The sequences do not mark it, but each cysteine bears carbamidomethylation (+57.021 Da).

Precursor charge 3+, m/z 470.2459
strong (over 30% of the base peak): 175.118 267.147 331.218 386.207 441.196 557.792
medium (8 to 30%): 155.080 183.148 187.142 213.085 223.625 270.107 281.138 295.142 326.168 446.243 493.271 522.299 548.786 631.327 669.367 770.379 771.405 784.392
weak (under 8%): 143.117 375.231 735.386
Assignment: FFETIPLN(+0.98)DRR
Chance of being right: 99%
Calculated monoisotopic mass: 1407.7147 Da
Mass error: +0.9 ppm
Intensity explained: 73%
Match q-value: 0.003
Measured neutral mass: 1407.716 Da
Fragment ions:
- 175.118: y1
- 331.218: y2
- 446.243: y3
- 223.625: y3 2+
- 281.138: y4 2+
- 771.405: y6
- 386.207: y6 2+
- 493.271: y8 2+
- 557.792: y9 2+
- 631.327: y10 2+
- 295.142: b2
- 548.786: y9-H2O 2+
- 267.147: a2
- 326.168: PLN(+0.98) internal
- 441.196: PLN(+0.98)D internal

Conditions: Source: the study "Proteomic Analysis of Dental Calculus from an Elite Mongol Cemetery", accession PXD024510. Conditions of this sample: organism: Homo sapiens; material: dental calculus (archaeological); extract: SP3 protein extraction, trypsin digest. Digestion: trypsin. These spectra were measured on Q Exactive.